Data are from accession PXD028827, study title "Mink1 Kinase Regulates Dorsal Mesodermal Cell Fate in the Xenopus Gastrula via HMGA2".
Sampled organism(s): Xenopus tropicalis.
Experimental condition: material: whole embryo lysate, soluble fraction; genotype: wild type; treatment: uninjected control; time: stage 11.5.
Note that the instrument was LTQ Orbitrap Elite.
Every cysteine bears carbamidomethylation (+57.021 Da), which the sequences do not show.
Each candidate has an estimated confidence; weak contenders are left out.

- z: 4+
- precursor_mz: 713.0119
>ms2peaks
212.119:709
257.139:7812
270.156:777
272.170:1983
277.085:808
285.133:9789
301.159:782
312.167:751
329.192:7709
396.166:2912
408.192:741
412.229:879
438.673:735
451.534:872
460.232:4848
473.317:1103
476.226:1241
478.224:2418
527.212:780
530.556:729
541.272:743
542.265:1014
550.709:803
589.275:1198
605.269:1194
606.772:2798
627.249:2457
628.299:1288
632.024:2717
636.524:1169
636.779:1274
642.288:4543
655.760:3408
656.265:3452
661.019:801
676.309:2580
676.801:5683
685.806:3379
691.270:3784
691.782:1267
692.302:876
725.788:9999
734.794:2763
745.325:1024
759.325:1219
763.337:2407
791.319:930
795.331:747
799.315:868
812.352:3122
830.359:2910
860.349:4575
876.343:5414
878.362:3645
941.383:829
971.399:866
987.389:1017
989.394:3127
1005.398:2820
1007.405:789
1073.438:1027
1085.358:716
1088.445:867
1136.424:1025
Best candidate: HFESTGRAS(ph)AEGASM(ox)M(ox)EDS(ph)SEMGPR, probability 40%; HFESTGRAS(ph)AEGAS(ph)M(ox)M(ox)EDSSEMGPR, probability 20%; HFES(ph)TGRASAEGASM(ox)M(ox)EDS(ph)SEMGPR, probability 15%; HFES(ph)TGRASAEGAS(ph)M(ox)M(ox)EDSSEMGPR, probability 10%; something unlisted, probability 15%
Measured neutral mass: 2848.018 Da
Fragment ions, taking the likeliest candidate: 272.170 y(2), 329.192 y(3), 460.232 y(4), 589.275 y(5), 676.309 y(6), 285.133 b(2), 408.192 b(7)^2, 527.212 b(9)^2, 627.249 b(11)^2, 655.760 b(12)^2, 734.794 b(14)^2, 312.167 y(3)-17, 745.325 y(7)-98, 860.349 y(8)-98, 989.394 y(9)-98, 1136.424 y(10)-98, 396.166 b(3)-18, 478.224 b(9)-98^2, 606.772 b(12)-98^2, 642.288 b(13)-98^2, 685.806 b(14)-98^2, 725.788 b(14)-18^2, 759.325 b(15)-98^2, 257.139 a(2), 277.085 int(M(ox)E), 656.265 b(12)^2 M+1